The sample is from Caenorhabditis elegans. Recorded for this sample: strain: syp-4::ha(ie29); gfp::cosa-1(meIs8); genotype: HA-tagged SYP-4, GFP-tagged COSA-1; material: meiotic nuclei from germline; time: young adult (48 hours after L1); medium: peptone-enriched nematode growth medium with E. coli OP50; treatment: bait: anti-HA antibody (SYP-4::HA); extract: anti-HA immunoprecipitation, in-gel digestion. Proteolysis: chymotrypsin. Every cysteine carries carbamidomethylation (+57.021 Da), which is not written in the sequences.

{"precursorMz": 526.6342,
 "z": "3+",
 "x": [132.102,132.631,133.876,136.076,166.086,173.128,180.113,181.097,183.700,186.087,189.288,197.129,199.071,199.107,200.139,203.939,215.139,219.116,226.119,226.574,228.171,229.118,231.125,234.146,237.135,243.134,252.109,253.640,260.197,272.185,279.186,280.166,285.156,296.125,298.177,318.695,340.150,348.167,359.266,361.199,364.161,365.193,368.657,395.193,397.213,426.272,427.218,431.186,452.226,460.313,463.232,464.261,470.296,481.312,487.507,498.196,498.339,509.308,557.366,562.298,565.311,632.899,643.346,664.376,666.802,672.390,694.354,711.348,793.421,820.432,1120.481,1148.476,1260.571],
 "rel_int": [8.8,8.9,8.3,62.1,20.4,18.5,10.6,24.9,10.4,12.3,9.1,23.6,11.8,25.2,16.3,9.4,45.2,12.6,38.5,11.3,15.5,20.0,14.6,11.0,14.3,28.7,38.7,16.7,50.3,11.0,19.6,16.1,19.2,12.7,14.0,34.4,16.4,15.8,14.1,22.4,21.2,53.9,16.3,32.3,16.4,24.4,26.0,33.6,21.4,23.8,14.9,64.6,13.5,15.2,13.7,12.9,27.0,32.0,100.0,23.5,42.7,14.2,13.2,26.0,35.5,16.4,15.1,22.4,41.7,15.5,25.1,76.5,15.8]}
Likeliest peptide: AKHDIVEIDPTVKL (confidence 99%)
Formula: C71H120N18O22
Monoisotopic mass: 1576.8825 Da
Precursor mass error: -1.1 ppm
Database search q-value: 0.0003
Protein match: Nucleolar protein 16 (CELE_F49E2.5, A0A4V0IKJ7)
Position in protein: 1183-1196
Species: Caenorhabditis elegans
Measured neutral mass: 1576.881 Da
Stretches of unproven order: A1-K2, H3-D4
Fragment ions: [(132.102, "y1"), (260.197, "y2"), (359.266, "y3"), (460.313, "y4"), (557.366, "y5"), (279.186, "y5 2+"), (672.390, "y6"), (200.139, "b2"), (452.226, "b4"), (565.311, "b5"), (664.376, "b6"), (793.421, "b7"), (397.213, "b7 2+"), (280.166, "internal PTV-H2O"), (298.177, "internal PTV"), (426.272, "internal PTVK"), (427.218, "internal IDPT")]